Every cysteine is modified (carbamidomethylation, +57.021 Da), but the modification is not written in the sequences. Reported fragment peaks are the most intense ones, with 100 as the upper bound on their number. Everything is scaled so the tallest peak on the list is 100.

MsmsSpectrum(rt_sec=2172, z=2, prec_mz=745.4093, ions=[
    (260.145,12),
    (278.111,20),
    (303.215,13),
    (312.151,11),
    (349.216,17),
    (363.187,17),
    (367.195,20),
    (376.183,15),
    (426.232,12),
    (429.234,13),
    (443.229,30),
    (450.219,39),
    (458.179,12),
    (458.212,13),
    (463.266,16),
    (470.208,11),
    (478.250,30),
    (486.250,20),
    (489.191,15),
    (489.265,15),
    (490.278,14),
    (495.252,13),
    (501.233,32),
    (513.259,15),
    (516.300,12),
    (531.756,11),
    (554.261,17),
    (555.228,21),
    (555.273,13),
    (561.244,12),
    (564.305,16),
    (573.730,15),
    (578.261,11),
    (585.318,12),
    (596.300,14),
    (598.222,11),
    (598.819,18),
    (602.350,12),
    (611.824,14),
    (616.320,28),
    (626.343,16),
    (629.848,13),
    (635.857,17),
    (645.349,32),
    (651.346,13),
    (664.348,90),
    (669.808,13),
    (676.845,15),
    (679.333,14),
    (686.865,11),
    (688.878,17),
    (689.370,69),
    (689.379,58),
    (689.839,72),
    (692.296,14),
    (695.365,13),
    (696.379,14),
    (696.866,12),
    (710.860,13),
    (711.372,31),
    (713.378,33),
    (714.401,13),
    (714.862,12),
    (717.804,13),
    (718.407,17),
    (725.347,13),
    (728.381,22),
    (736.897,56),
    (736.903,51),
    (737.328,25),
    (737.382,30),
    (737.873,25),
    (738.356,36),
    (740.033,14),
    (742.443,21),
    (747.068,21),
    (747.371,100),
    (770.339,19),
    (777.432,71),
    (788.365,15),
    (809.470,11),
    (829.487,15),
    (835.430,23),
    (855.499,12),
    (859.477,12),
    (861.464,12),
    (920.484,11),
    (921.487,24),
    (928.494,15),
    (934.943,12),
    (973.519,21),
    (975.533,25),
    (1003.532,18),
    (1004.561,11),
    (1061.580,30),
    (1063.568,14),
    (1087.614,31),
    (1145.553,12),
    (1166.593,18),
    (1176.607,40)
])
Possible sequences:
1) VTLDGNLLTISSEK (confidence 0.99)
Mods: none | Molecular formula: C64H112N16O24 | Theoretical neutral mass: 1488.8035 Da | Precursor error: +0.3 ppm | Explained intensity: 22% | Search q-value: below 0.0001 | Protein: HSP20 family protein (hspA, A0AAC9GJD7) | Observed mass: 1488.804 Da
Labelled peaks: y3 at 363.187, b4 at 429.234, y4 at 450.219, b5 at 486.250, y12^2 at 645.349, y6 at 664.348, y13-H2O^2 at 686.865, b7-H2O at 695.365, b7 at 713.378, precursor-NH3^2 at 736.897, y7 at 777.432, y9 at 1004.561, y10 at 1061.580, y11 at 1176.607

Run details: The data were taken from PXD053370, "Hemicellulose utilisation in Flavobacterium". The analysed material came from Flavobacterium sp. F52. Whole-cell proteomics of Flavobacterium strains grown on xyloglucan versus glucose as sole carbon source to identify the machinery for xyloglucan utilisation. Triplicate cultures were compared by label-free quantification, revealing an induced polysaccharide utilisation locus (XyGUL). Sample conditions: strain: DSM2064 (UW101); material: whole cells; medium: minimal A medium with xyloglucan. Digestion of the proteins employed trypsin. What were the spectra measured on? Orbitrap Fusion.